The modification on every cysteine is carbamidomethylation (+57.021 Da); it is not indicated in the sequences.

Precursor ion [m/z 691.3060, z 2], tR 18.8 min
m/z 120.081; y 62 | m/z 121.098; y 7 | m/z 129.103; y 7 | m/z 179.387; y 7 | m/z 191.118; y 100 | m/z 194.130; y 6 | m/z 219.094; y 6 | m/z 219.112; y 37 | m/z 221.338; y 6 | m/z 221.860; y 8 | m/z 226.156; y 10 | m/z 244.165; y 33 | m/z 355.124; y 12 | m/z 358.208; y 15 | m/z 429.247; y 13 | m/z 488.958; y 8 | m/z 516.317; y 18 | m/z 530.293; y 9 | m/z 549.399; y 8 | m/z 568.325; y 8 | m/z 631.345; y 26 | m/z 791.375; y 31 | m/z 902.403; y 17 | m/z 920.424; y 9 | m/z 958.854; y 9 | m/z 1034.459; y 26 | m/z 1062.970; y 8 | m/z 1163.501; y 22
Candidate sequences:
  AFEDQCTTANPK: confident
Precursor error: -0.4 ppm; Bonds covered: 8 of 11; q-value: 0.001; Precursor neutral mass: 1380.597 Da
Labelled peaks: {"y2+": 244.17, "y3+": 358.21, "y4+": 429.25, "y5+": 530.29, "y6+": 631.35, "y7+": 791.38, "y9+": 1034.46, "y10+": 1163.50, "b2+": 219.11, "y1-H2O+": 129.10, "y2-H2O+": 226.16, "y8-NH3+": 902.40, "a2+": 191.12, "imm(F)": 120.08}

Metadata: The digesting enzyme was trypsin. The measurements used Q Exactive HF as the mass spectrometer and HCD for fragmentation.